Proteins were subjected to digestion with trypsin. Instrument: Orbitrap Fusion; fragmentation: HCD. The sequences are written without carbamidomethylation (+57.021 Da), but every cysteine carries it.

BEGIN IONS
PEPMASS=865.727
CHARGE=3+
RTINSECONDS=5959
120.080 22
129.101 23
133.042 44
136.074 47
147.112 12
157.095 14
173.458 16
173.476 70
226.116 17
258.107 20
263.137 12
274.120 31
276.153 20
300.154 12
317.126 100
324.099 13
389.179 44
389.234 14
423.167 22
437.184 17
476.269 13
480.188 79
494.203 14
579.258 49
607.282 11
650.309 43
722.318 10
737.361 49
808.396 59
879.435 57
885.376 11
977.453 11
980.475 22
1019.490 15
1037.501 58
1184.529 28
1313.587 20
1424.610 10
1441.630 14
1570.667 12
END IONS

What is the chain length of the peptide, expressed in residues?
Length: 23 residues.

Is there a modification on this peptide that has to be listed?
Yes. Present: carbamylation on the N-terminus and oxidation on M12.

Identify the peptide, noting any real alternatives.
(+43.01)-LCYVALDFEQEM(+15.99)GTAASSSSLEK
Reliability: good, 85%
Also possible: n/a

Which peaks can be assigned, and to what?
120.080 is imm. F, 129.101 is a1, 133.042 is imm. C(cam), 136.074 is imm. Y, 147.112 is y1, 157.095 is b1, 258.107 is internal EQ, 263.137 is internal YV, 276.153 is y2, 300.154 is internal ALD, 317.126 is b2, 324.099 is internal CY, 389.234 is y3, 423.167 is internal CYV, 476.269 is y4, 480.188 is b3, 494.203 is internal CYVA, 579.258 is b4, 737.361 is y7, 808.396 is y8, 879.435 is y9, 980.475 is y10, 1019.490 is y11-H2O, 1037.501 is y11, 1184.529 is y12, 1313.587 is y13, 1424.610 is y14-NH3, 1441.630 is y14, 1570.667 is y15